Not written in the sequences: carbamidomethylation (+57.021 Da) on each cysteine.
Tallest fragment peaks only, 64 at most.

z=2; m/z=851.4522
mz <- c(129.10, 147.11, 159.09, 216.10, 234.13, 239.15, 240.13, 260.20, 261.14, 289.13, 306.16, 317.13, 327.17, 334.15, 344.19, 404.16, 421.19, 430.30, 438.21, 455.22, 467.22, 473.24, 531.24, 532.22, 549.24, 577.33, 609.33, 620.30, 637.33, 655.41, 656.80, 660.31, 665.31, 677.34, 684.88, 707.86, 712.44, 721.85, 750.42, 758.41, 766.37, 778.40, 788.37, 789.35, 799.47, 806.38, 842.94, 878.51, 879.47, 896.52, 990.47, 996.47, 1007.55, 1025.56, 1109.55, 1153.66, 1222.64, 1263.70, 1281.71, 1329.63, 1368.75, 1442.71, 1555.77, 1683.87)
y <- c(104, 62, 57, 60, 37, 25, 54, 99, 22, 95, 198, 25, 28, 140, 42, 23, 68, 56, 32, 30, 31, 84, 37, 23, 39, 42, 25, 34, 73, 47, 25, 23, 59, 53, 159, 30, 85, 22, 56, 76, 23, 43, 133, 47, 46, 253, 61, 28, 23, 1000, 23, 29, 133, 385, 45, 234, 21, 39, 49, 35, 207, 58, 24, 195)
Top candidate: WFSQKEPSGPQGIIK
How sure: very high, 99%
Modified residues: none; Elemental formula: C79H120N20O22; Calculated mass: 1700.8886 Da; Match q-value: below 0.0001; Protein: IMP-specific 5'-nucleotidase 1 (SMACR_05391, A0A8S8ZNF0); Protein's organism: Sordaria macrospora; Precursor neutral mass: 1700.890 Da
Peak identities:
- 147.11: y1
- 260.20: y2
- 430.30: y4
- 655.41: y6
- 712.44: y7
- 799.47: y8
- 896.52: y9
- 1025.56: y10
- 1153.66: y11
- 577.33: y11++
- 1281.71: y12
- 1368.75: y13
- 684.88: y13++
- 758.41: y14++
- 334.15: b2
- 421.19: b3
- 549.24: b4
- 677.34: b5
- 806.38: b6
- 990.47: b8
- 1329.63: b12
- 665.31: b12++
- 1442.71: b13
- 721.85: b13++
- 778.40: b14++
- 129.10: y1-H2O
- 878.51: y9-H2O
- 1007.55: y10-H2O
- 1263.70: y12-H2O
- 531.24: b4-H2O
- 532.22: b4-NH3
- 660.31: b5-NH3
- 788.37: b6-H2O
- 789.35: b6-NH3
- 656.80: b12-NH3++
- 306.16: a2
- 842.94: p-NH3++
- 216.10: int(SQ)
- 344.19: int(SQK)
- 467.22: int(PSGPQ)
- 473.24: int(SQKE)
- 159.09: imm(W)

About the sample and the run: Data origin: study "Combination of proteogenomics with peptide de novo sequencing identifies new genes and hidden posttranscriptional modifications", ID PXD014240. organism=Sordaria macrospora. Sample conditions: strain: R19027 (wild type); genotype: wild type; genome: PRJNA391581; material: mycelium; time: 7 days; medium: BMM liquid medium; method: trypsin digestion, pH 8. Proteins were subjected to digestion with trypsin.